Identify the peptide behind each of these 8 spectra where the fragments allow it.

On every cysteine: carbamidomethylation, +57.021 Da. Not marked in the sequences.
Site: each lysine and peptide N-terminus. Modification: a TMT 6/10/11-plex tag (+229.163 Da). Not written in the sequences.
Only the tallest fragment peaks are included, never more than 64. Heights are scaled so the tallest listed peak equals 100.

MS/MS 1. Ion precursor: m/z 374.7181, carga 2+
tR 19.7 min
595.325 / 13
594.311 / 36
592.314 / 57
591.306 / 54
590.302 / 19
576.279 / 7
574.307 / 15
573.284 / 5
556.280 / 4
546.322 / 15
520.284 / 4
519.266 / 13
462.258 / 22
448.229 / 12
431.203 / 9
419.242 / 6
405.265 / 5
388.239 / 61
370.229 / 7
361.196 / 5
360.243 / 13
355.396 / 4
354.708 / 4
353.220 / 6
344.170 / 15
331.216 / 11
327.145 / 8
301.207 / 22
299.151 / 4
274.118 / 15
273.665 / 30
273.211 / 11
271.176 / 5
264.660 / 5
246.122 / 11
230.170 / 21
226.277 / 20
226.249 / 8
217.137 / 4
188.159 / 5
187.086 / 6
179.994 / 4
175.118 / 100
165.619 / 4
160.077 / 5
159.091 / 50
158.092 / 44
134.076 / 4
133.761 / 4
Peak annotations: -
Shortlist: no peptide assigned
Neutral mass: 747.422 Da

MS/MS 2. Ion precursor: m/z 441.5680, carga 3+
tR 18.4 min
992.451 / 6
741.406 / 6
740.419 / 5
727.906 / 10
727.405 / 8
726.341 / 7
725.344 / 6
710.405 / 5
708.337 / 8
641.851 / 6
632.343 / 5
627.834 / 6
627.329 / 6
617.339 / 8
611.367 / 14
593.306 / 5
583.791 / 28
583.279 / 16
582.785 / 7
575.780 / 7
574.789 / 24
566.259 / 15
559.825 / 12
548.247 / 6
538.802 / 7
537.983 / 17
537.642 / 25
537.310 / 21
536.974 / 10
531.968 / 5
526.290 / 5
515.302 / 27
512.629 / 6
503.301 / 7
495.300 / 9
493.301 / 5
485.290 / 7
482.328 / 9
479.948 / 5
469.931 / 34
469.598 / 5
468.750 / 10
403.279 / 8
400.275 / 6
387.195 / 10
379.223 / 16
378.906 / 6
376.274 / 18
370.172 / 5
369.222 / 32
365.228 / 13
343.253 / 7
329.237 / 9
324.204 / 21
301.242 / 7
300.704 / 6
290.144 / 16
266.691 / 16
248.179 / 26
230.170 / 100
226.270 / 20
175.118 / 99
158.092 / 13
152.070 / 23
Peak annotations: -
Shortlist: none found
Neutral mass: 1321.682 Da

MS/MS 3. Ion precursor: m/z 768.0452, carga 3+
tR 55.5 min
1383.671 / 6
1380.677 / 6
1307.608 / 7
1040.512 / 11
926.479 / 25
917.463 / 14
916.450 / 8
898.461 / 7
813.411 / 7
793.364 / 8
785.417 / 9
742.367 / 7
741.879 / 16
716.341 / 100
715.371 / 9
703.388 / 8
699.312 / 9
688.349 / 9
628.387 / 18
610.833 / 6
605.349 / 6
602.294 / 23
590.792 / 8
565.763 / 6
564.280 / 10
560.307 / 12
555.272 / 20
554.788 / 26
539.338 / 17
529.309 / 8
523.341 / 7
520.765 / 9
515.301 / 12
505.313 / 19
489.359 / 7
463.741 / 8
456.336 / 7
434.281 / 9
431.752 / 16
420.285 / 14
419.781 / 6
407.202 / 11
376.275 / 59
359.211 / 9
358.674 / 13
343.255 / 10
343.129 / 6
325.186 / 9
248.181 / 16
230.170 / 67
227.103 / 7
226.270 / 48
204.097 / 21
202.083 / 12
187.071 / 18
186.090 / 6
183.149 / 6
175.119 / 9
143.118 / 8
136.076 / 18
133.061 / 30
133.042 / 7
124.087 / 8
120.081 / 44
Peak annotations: -
Shortlist: no confident match
Neutral mass: 2301.114 Da

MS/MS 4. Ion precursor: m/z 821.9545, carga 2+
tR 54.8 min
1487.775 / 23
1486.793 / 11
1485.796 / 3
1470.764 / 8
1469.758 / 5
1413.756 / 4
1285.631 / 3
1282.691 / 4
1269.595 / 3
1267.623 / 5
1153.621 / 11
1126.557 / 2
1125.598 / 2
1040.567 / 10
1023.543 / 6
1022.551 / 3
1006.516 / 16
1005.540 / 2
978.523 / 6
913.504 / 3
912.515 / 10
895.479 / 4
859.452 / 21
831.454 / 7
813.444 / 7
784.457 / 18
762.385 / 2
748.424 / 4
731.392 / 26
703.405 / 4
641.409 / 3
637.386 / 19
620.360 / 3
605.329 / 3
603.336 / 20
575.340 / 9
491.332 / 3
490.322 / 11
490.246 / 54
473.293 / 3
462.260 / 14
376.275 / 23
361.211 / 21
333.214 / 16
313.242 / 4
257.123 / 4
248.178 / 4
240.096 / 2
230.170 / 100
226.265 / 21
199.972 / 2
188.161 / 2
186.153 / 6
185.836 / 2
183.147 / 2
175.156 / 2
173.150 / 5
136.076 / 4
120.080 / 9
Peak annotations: -
Shortlist: unassigned
Neutral mass: 1641.894 Da

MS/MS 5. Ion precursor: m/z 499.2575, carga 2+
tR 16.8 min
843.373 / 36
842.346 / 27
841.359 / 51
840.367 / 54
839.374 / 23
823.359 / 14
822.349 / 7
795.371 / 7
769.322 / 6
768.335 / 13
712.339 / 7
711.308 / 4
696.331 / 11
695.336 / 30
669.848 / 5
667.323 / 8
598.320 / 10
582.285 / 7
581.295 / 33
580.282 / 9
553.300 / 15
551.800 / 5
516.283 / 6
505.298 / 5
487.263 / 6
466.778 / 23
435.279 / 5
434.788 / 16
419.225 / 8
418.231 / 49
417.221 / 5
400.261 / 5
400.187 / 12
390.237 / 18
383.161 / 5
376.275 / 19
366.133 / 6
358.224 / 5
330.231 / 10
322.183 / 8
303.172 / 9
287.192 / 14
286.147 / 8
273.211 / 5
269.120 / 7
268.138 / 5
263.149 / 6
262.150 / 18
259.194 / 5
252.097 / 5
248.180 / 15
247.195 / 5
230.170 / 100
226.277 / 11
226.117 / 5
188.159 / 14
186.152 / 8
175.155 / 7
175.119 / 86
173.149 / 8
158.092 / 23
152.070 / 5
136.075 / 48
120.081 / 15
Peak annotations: -
Shortlist: no peptide assigned
Neutral mass: 996.500 Da

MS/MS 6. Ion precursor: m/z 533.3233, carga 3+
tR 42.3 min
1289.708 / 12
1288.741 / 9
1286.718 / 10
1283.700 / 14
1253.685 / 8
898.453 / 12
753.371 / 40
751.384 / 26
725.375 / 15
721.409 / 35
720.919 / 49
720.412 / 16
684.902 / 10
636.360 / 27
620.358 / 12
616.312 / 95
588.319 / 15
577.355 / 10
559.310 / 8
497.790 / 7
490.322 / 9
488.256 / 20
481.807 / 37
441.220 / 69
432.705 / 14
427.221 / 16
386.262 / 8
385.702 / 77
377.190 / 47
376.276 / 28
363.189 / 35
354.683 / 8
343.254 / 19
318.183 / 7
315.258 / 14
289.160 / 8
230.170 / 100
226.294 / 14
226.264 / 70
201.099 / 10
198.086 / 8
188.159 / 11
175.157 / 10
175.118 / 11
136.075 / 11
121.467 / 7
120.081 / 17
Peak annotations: {"376.276": "y1+", "636.360": "y3+", "751.384": "y4+", "898.453": "y5+", "343.254": "b1+", "481.807": "b4++", "441.220": "y5-NH3++", "315.258": "a1+", "620.358": "internal KFD", "120.081": "imm F", "230.170": "tag ion"}
Shortlist:
1. IKFDMEK 90%
Calculated mass: 1596.9518 Da | Source protein: TBC1 domain family member 1 (TBC1D1, Q86TI0) | Residues: 786-792 | Neutral mass: 1596.948 Da | Order not shown by the fragments: M5-E6

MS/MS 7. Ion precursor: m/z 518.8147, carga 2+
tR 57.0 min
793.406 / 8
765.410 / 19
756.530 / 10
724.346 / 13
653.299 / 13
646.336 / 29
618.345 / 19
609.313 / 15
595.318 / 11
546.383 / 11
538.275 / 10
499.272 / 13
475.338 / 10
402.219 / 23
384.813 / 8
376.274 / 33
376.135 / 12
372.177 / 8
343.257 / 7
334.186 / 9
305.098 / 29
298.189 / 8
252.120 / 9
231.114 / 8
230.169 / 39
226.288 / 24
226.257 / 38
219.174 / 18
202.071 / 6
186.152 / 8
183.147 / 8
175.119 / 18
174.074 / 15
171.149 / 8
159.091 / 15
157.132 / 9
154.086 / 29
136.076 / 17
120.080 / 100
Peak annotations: -
Shortlist: no confident match
Neutral mass: 1035.615 Da

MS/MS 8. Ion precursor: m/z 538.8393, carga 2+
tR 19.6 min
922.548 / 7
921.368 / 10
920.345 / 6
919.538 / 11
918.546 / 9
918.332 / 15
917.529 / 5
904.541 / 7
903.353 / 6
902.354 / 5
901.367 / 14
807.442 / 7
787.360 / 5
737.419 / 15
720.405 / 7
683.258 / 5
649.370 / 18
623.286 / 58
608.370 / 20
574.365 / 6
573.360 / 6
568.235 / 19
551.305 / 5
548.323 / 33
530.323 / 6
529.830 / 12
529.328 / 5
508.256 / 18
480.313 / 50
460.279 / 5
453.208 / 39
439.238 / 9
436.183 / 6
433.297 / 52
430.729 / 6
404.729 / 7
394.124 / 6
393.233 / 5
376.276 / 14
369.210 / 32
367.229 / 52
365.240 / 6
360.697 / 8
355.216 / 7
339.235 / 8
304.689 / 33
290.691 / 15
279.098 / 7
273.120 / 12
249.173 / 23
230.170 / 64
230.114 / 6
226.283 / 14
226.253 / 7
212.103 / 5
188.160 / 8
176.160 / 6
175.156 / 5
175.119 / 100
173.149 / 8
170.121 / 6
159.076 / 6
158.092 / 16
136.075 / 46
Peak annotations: -
Shortlist: no confident match
Neutral mass: 1075.664 Da

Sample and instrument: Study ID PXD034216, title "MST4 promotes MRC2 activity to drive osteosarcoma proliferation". This sample is of Homo sapiens origin. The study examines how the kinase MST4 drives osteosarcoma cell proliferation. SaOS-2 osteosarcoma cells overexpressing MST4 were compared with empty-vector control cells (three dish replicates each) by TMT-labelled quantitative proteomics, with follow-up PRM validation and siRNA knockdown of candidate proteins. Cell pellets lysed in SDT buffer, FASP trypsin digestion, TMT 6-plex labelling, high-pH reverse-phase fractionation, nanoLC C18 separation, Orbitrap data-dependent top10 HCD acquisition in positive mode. Recorded for this sample: strain: SaOS-2; material: osteosarcoma cells; tmt mix: MST4 overexpression and empty vector control, three replicates each. The protease here was trypsin. Spectra were recorded on Orbitrap Fusion using HCD fragmentation.